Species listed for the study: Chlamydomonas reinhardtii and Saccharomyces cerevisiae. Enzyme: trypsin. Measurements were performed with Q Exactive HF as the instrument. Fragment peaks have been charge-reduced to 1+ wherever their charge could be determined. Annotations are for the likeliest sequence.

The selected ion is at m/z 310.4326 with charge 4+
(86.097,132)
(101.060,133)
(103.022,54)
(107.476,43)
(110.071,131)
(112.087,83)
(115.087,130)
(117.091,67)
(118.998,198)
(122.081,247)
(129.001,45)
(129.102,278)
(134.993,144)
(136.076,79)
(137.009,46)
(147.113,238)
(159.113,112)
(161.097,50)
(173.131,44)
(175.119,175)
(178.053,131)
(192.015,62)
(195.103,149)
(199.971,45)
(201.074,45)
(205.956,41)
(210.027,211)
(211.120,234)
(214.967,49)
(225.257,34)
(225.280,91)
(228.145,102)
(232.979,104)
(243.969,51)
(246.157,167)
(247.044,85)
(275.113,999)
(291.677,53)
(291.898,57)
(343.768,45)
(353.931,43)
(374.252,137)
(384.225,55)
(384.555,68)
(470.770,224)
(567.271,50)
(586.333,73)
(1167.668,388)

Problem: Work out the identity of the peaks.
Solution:
1167.668 → y10
470.770 → y8(2+)
175.119 → y1
246.157 → y2
374.252 → y3
115.087 → a2
228.145 → y2-H2O
112.087 → R-NH3 immonium
586.333 → y5

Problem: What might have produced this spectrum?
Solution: AARPTRPDKAR
Probability correct: 0.99

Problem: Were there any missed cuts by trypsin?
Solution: The count is 1, after K9.